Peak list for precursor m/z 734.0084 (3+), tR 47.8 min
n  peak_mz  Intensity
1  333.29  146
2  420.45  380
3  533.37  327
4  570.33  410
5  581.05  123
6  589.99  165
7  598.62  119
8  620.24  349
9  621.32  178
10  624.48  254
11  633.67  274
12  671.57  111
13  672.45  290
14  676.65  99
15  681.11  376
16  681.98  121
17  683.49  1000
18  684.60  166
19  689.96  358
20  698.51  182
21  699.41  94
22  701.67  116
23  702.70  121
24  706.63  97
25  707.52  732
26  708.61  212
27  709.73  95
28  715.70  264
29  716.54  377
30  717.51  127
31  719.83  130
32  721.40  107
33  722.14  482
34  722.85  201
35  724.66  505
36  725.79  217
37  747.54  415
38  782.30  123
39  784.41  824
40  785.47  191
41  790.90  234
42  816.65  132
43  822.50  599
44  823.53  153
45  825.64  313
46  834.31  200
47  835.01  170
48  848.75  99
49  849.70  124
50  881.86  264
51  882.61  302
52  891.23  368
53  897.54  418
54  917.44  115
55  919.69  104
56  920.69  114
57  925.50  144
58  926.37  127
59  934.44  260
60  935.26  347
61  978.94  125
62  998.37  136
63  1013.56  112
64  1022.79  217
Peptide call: GVSGDREENSFSLN[Deamidated]SSISSAR
P(correct): 0.95
Alternatives: none found
Monoisotopic mass: 2199.0040 Da
Precursor mass error: -0.3 ppm
Cleavages seen: 9 of 20
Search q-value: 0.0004
Taxon: Mus musculus
Residues whose order the peaks leave open: G1-S3, G4-F11, S19-R21
Assigned peaks:
- y7, 707.52
- y8, 822.50
- b14²⁺, 747.54
- y4, 420.45
- b17²⁺, 891.23
- b13²⁺, 689.96
- y6, 620.24
- y5, 533.37
- b12²⁺, 633.67
- b18²⁺, 934.44
- b15²⁺, 790.90
- y19²⁺ or y10, 1022.79
- y7 iso1, 708.61
- y6 iso1, 621.32
- b11²⁺, 589.99
- y8 iso1, 823.53
- y3, 333.29
- y18²⁺, 978.94

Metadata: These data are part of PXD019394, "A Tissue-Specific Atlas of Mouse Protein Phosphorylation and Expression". Species sampled: Mus musculus. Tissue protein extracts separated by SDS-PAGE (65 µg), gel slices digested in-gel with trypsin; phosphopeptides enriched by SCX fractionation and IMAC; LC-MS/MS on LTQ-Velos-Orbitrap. The sample: run type: fraction series; material: brain; extract: whole proteome, in-gel tryptic digest; fraction: 2. The proteins were cleaved with trypsin. Fragmentation type: CID. Low-resolution MS/MS; allow 0.5 m/z on fragment masses.